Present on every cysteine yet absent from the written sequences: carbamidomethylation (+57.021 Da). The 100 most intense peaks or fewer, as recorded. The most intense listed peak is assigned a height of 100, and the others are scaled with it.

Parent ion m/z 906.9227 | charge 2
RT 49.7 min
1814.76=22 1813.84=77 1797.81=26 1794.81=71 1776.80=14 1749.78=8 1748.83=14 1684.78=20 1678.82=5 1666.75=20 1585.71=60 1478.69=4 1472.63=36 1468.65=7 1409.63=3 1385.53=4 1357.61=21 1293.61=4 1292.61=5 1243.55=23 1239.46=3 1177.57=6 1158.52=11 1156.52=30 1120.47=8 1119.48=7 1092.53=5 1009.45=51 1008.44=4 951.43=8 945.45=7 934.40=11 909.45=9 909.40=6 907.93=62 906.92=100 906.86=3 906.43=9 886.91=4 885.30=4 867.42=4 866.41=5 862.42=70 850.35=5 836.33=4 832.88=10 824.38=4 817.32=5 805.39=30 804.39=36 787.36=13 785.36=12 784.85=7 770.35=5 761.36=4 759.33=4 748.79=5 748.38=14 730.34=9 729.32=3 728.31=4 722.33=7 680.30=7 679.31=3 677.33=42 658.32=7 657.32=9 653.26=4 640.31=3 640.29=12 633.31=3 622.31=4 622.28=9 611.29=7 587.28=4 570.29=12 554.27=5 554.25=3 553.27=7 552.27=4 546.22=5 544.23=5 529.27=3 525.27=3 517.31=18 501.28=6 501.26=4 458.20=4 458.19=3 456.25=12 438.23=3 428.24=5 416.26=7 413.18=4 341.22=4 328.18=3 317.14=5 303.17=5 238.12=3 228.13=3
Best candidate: GAVLDNSFM[+15.9949]GGACTLQR (99%)
Theoretical neutral mass: 1811.8295 Da; Precursor mass error: +0.8 ppm; Explained intensity: 58%; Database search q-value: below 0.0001; Neutral mass: 1811.831 Da
Marked peaks: 228.13 b3, 303.17 y2, 328.18 internal VLD, 341.22 b4, 416.26 y3, 438.23 b5-H2O, 456.25 b5, 517.31 y4, 552.27 b6-H2O, 553.27 b6-NH3, 554.27 b6-NH3 iso1, 570.29 b6, 622.28 y11^2, 640.29 b7-NH3, 657.32 b7, 658.32 b7 iso1, 677.33 y5, 679.31 y12^2, 728.31 y13-NH3^2, 748.38 y6, 784.85 y14-NH3^2, 785.36 y14-NH3^2 iso1, 787.36 b8-NH3, 804.39 b8, 805.39 b8 iso1, 862.42 y8, 906.92 parent^2, 934.40 b9-NH3, 945.45 y9-CH4SO, 951.43 b9, 1008.44 b10, 1009.45 y9, 1092.53 y10-CH4SO, 1119.48 b12-NH3, 1120.47 b12-NH3 iso1, 1156.52 y10, 1243.55 y11, 1357.61 y12, 1472.63 y13, 1585.71 y14, 1666.75 y15-H2O, 1684.78 y15

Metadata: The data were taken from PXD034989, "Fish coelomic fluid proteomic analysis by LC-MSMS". Protein cleavage by trypsin. Data acquired on timsTOF Pro.